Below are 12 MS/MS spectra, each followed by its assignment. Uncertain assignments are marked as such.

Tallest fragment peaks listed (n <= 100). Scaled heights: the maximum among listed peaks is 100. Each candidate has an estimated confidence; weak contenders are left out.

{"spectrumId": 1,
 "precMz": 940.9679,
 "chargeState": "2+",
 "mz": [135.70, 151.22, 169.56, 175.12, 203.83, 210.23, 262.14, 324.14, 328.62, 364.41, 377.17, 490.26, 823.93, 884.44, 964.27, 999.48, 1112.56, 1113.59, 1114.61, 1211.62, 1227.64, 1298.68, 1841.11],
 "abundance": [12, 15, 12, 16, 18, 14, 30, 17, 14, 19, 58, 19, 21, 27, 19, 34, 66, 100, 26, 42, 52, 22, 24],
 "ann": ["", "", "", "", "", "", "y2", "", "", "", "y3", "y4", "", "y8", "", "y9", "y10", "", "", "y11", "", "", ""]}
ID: VGEGPTEVLDGSHLLN(deam)DK
Probability: 90%
PTMs: deamidation on N16 | Chemical formula: C80H129N21O31 | Source protein: Diphosphomevalonate decarboxylase (LOC113499532, A0A7E5W5D7) | Residues the ladder does not order: V1-E7, G11-L14, D17-K18

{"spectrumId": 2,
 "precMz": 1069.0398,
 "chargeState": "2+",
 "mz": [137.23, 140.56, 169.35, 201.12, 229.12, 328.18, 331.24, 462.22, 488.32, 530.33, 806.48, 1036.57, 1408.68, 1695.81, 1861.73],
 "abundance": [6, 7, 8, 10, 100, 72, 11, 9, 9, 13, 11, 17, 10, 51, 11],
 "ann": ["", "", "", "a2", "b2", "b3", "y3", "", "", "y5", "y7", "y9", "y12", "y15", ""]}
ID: VEVITGEENETELYAQLAK with an M+1 precursor
Probability: 90%
PTMs: none | Chemical formula: C93H150N22O35 | Source protein: E3 SUMO-protein ligase RanBP2-like (LOC113492734, A0A7E5VD10) | Residues the ladder does not order: V1-E2, T5-E7, E8-E10, T11-E12, L13-Y14, A15-Q16, L17-K19

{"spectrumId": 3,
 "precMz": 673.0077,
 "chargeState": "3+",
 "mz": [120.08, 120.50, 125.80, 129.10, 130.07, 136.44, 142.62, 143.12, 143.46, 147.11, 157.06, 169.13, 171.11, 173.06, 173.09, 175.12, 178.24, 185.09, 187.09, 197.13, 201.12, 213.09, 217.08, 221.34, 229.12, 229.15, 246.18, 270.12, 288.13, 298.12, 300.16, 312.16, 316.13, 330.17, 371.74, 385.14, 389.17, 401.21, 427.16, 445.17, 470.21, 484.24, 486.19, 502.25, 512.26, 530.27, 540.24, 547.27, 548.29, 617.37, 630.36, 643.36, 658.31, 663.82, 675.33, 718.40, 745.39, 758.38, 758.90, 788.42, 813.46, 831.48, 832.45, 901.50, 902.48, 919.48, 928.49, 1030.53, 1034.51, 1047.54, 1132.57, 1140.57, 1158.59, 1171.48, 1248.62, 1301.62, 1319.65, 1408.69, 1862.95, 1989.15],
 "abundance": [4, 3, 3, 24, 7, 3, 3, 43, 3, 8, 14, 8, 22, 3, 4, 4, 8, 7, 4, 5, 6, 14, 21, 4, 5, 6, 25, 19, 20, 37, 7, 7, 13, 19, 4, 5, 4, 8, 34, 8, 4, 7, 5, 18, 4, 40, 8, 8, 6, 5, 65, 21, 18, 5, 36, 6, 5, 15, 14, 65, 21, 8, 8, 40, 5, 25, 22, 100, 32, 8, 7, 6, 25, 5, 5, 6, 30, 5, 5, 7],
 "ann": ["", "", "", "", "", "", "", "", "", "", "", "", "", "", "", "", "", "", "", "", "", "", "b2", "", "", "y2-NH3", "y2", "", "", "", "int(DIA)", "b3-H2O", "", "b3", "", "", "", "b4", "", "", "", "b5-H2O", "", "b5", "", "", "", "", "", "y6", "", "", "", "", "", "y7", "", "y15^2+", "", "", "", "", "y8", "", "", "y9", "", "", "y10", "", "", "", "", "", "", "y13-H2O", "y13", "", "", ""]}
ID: TDIATPVN(deam)GLDSNTNSAVKV
Probability: 90%
PTMs: deamidation on N8 | Chemical formula: C84H141N23O34 | Source protein: Cyclin-dependent kinases regulatory subunit (LOC113501813, A0A7E5WDV9) | Residues the ladder does not order: T1-D2, P6-V7, N8-L10, N15-V18, K19-V20

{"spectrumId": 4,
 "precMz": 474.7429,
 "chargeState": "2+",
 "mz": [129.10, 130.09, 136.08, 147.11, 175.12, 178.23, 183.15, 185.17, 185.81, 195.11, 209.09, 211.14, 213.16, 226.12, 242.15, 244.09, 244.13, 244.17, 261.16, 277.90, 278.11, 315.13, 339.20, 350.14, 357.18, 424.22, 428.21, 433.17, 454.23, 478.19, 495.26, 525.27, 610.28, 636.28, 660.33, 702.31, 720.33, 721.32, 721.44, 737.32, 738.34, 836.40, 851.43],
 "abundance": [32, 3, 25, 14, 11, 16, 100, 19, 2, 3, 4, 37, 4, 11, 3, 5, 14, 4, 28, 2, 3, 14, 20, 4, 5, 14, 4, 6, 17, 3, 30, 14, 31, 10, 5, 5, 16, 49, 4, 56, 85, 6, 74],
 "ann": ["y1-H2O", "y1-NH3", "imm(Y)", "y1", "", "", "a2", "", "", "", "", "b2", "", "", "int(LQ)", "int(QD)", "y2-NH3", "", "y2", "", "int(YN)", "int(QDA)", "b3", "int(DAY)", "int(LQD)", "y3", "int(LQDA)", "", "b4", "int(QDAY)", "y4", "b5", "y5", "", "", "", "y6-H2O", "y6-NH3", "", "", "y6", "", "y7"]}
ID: PLQDAYNK
Probability: 99%
PTMs: none | Chemical formula: C42H65N11O14 | Source protein: Carboxypeptidase (LOC113493178, A0A7E5VET8) | Residues the ladder does not order: none

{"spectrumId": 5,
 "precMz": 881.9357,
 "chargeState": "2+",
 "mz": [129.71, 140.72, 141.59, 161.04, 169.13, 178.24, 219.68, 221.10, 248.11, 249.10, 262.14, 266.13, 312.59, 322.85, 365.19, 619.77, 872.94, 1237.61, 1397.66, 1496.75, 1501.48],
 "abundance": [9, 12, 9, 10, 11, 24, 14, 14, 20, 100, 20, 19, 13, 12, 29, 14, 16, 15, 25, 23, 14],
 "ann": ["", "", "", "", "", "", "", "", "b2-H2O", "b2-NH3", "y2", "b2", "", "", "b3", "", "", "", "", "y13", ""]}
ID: QHVFC(cam)NATQSTLLDK with an M+1 precursor
Probability: 60%

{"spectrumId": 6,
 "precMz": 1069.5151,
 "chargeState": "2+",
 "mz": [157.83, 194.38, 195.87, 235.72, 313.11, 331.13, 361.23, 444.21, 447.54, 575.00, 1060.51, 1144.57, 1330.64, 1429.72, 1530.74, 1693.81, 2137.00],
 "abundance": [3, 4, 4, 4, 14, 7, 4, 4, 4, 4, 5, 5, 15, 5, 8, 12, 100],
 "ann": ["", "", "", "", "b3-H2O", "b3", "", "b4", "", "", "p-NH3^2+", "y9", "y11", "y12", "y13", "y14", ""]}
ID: ESNIYTVADEDRNPLC(cam)LK with an M+1 precursor
Probability: 90%
PTMs: carbamidomethylation on C16 | Chemical formula: C90H145N25O33S | Residues the ladder does not order: E1-N3, A8-D9, E10-K18

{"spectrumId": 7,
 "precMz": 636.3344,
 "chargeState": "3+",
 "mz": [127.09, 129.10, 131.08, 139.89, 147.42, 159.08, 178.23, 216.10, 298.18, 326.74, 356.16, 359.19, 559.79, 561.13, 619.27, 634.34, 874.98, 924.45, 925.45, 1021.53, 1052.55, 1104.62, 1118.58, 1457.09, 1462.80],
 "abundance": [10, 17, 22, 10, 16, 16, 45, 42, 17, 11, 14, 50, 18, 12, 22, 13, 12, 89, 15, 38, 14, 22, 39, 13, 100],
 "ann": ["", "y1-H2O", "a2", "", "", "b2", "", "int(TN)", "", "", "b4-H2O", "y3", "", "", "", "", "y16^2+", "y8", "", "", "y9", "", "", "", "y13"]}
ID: SATNAPVTLKPQNPEPN(deam)K
Probability: 85%
PTMs: deamidation on N17 | Chemical formula: C82H135N23O29 | Source protein: Neurofilament heavy polypeptide-like isoform X1 (LOC113505738, A0A7E5WU28) | Residues the ladder does not order: S1-A2, T3-A5, P6-L9, P11-E15, P16-K18

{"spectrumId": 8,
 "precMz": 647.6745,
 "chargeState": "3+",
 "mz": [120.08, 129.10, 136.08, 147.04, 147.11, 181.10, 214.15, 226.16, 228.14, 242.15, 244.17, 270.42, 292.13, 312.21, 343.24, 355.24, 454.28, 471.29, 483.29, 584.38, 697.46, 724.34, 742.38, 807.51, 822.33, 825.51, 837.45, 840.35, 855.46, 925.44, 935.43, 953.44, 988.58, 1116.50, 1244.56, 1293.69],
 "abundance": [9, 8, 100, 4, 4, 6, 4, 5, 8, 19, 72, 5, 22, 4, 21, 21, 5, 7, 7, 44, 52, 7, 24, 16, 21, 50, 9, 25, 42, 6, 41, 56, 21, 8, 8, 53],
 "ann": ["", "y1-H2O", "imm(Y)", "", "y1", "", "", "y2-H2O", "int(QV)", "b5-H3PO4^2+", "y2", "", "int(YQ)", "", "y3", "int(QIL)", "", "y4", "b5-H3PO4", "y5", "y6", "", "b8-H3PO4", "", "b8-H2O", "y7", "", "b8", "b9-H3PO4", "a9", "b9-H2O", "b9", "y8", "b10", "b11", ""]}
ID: KLS(ph)TAGDSLYQILQVPK
Probability: 70%
Also possible: KLST(ph)AGDSLYQILQVPK (prob. 25%)
Localization is not certain.

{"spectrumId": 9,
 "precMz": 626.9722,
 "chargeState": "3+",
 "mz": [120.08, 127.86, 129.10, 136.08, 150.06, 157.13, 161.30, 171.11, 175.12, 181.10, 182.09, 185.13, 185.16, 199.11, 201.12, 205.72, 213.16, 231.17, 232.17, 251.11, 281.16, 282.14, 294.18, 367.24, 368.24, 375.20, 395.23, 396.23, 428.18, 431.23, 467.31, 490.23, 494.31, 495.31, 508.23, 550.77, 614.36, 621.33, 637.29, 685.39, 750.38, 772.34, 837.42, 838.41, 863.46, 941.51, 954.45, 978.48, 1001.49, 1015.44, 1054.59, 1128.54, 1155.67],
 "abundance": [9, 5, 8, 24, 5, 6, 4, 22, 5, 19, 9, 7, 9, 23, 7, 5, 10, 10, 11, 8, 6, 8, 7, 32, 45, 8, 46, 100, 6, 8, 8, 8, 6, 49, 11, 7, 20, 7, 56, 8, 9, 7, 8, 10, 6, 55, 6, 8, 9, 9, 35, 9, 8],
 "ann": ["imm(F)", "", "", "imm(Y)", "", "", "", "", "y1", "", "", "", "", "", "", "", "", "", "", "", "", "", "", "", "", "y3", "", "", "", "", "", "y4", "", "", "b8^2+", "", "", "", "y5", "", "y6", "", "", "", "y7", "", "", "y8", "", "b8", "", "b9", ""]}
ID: DKDIHYQDLLFDEAR with an M+1 precursor
Probability: 99%
PTMs: none | Chemical formula: C83H124N22O28 | Residues the ladder does not order: D1-Q7, E13-A14

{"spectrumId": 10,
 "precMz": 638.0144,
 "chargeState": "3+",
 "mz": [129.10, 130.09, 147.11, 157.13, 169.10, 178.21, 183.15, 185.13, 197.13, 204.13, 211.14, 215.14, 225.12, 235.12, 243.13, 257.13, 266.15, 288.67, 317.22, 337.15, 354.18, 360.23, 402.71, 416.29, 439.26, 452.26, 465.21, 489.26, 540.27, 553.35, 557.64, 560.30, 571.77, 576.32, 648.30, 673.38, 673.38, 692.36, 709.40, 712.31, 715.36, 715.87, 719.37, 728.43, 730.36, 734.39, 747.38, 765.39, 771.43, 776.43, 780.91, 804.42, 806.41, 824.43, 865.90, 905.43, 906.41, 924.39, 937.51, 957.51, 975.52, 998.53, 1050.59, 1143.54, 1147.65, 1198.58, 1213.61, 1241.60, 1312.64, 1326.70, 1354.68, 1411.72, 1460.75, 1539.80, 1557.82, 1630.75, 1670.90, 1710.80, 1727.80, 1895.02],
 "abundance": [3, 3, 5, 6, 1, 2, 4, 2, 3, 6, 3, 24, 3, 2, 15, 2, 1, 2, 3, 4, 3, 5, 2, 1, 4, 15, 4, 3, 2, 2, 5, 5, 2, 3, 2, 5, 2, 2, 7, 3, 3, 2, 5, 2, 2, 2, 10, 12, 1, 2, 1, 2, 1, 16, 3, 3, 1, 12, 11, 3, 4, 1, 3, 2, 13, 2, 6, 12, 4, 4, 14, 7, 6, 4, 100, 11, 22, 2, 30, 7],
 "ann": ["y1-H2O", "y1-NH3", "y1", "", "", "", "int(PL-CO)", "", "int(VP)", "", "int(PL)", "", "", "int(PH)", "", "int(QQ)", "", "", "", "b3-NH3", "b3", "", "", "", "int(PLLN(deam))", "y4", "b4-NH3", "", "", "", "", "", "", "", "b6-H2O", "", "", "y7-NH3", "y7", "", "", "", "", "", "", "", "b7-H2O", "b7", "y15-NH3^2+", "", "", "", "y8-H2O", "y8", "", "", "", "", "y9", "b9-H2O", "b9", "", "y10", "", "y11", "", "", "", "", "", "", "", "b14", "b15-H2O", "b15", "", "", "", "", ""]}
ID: QPQQPSVPLLN(deam)GTVPHAK
Probability: 99%
PTMs: deamidation on N11 | Chemical formula: C85H138N24O26 | Source protein: N-terminal methionine N(alpha)-acetyltransferase NatE (LOC113495549, A0A7E5VP59) | Residues the ladder does not order: Q1-Q3, Q4-V7, G12-V14, H16-A17

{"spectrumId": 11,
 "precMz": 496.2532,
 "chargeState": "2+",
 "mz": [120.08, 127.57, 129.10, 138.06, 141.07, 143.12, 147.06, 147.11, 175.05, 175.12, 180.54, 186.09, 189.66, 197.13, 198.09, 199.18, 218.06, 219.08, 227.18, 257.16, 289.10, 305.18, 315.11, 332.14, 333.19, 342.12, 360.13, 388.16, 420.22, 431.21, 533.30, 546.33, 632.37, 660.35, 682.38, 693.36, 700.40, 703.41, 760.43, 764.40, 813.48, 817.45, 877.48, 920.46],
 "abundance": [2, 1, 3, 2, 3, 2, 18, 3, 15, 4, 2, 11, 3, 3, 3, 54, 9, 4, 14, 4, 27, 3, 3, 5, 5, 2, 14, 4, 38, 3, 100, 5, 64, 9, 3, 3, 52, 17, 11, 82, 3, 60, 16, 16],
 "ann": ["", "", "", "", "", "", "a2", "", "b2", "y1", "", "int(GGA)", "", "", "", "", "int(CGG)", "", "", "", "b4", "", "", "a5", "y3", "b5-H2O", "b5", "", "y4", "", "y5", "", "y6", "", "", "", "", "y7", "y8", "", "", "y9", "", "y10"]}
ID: ACGGAVLSSAR
Probability: 99%
PTMs: none | Chemical formula: C39H70N14O14S | Source protein: T-complex protein 1 subunit eta (LOC113507248, A0A7E5WZQ1) | Residues the ladder does not order: S9-A10

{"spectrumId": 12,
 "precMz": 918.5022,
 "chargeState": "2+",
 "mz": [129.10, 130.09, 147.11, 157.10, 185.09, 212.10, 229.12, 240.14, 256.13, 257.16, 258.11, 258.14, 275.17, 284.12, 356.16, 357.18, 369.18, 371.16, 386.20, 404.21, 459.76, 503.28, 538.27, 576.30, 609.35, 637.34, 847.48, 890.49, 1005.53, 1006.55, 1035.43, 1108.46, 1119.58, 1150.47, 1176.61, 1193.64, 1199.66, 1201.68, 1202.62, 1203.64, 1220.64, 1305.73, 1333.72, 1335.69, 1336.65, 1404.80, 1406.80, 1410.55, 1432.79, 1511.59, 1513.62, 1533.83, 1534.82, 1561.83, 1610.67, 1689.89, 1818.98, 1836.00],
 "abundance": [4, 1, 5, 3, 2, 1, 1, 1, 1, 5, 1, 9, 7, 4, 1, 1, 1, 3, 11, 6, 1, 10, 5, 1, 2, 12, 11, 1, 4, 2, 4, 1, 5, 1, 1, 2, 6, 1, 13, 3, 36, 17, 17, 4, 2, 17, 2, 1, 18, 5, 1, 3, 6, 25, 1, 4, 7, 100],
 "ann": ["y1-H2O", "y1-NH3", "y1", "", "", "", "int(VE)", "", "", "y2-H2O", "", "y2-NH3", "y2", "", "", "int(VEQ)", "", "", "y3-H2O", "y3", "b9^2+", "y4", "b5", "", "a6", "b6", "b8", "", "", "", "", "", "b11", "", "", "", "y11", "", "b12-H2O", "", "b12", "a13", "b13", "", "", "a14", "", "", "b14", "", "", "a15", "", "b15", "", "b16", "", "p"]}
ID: VN(-nh3)GQRVPIASNTIVEQK
Probability: 60%
Also possible: VNGQ(-nh3)RVPIASNTIVEQK (prob. 10%)
Localization is not certain.

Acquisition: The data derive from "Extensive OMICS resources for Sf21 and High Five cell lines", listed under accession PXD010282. Species in the dataset: Spodoptera frugiperda and Trichoplusia ni. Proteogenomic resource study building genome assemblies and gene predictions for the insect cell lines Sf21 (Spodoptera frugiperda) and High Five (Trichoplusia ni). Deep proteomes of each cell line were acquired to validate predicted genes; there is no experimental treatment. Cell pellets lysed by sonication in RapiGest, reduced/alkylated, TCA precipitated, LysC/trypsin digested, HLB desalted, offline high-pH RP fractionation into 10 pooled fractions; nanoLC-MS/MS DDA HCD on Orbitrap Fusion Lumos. Proteolysis: trypsin. Fragments with a clear isotope pattern were recalculated as singly charged ions.